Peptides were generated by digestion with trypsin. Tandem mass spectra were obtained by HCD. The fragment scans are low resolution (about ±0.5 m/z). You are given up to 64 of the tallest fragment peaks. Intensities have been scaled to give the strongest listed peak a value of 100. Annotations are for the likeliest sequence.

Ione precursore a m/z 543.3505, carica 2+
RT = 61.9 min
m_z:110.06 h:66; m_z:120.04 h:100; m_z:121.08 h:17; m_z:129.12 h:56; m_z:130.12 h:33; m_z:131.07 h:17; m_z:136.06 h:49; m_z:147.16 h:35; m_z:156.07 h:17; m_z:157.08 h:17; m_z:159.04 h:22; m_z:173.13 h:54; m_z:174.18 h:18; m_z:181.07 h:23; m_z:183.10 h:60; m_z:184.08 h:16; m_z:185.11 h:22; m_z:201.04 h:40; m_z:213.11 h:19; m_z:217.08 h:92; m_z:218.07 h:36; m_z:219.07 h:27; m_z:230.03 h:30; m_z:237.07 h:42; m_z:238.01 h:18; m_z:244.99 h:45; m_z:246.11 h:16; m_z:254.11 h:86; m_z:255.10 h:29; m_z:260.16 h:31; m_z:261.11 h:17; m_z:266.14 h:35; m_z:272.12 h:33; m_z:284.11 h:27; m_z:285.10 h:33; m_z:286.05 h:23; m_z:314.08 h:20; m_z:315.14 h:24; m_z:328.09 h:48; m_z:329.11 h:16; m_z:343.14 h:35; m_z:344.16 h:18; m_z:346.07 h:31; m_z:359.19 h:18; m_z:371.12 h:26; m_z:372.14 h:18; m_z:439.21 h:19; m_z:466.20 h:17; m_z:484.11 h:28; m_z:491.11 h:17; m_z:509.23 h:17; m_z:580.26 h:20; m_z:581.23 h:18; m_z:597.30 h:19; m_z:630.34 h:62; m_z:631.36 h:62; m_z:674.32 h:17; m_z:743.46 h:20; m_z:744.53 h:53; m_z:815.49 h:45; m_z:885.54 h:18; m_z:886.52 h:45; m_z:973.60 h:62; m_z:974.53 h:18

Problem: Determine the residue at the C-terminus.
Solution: Lysine [K].

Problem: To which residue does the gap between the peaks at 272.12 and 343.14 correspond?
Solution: A gap of 71.02 fits alanine (A), residue mass 71.04.

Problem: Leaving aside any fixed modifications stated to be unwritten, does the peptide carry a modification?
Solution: Modifications to report: none.

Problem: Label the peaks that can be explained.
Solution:
ion	m/z
y(1)	147.16
y(2)	260.16
y(3)	359.19
y(6)	630.34
y(7)	743.46
y(9)	885.54
b(2)	201.04
b(3)	272.12
b(4)	343.14
y(1)-H2O	129.12
b(2)-H2O	183.10
b(3)-H2O	254.11
a(2)	173.13
a(4)	315.14

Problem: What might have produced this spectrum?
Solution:
1. ISAALGTLVLK	very high, 99%

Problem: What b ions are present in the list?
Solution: b2, b3 and b4.

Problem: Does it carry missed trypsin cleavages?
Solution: No, none.